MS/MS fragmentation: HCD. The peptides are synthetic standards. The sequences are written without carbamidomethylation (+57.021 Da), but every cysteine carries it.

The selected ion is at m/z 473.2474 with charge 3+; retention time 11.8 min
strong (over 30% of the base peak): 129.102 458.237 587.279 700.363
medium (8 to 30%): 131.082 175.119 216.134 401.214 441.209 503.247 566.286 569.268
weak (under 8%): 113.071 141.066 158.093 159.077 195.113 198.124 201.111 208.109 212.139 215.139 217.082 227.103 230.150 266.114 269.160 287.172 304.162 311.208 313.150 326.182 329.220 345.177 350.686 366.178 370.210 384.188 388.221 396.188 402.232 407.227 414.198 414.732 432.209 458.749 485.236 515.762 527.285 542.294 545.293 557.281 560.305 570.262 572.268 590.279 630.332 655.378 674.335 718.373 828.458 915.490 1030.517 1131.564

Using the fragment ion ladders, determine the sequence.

A neutral mass of 1416.720 Da follows from the precursor at m/z 473.2474 with charge 3+.

y ladder from the C-terminus, baseline water + proton = 19.018:
y1 175.119: +156.101 = R
y2 304.162: +129.043 = E
y3 401.214: +97.052 = P
y4 458.237: +57.023 = G
y5 587.279: +129.042 = E
y6 700.363: +113.084 = L/I
y7 828.458: +128.095 = K
y8 915.490: +87.032 = S
y9 1030.517: +115.027 = D
y10 1131.564: +101.047 = T
From the last y ion to the whole peptide (MH+): 286.16 = a gap that this step does not resolve

b series, reading in from the N-terminus, initial value a proton (1.007):
b2 159.077: +158.070 = a gap that may be A + S, or G + T (this step gives no order)
b3 287.172: +128.095 = K
b4 388.221: +101.049 = T
b5 503.247: +115.026 = D
b6 590.279: +87.032 = S
b7 718.373: +128.094 = K

Putting the steps together: [158.070]KTDSKLEGPER. This is not a full sequence. Mass does not tell L from I, so L stands for either.

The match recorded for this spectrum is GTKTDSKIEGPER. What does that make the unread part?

The gap of 158.070 is GT, calculated 158.069.
Its calculated mass is 1416.721 Da, and the precursor gives 1416.720.

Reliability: firm
Annotation: y1 at 175.119, y2 at 304.162, y3 at 401.214, y3 2+ at 201.111, y4 at 458.237, y5 at 587.279, y6 at 700.363, y6 2+ at 350.686, y7 at 828.458, y7 2+ at 414.732, y8 at 915.490, y9 at 1030.517, y9 2+ at 515.762, y10 at 1131.564, y10 2+ at 566.286, y11 2+ at 630.332, b2 at 159.077, b3 at 287.172, b4 at 388.221, b5 at 503.247, b6 at 590.279, b7 at 718.373, y1-NH3 at 158.093, y3-NH3 at 384.188, y4-NH3 at 441.209, y5-H2O at 569.268, y10-H2O 2+ at 557.281, b2-H2O at 141.066, b3-H2O at 269.160, b4-H2O at 370.210, b5-H2O at 485.236, b6-H2O at 572.268, b8-H2O 2+ at 407.227, a2 at 131.082, internal SK-H2O at 198.124, internal TK-H2O at 212.139, internal SK at 216.134, internal TD at 217.082, internal PE at 227.103, internal TK at 230.150, internal SKI-H2O at 311.208, internal SKI at 329.220, internal KTD at 345.177, internal KTDS at 432.209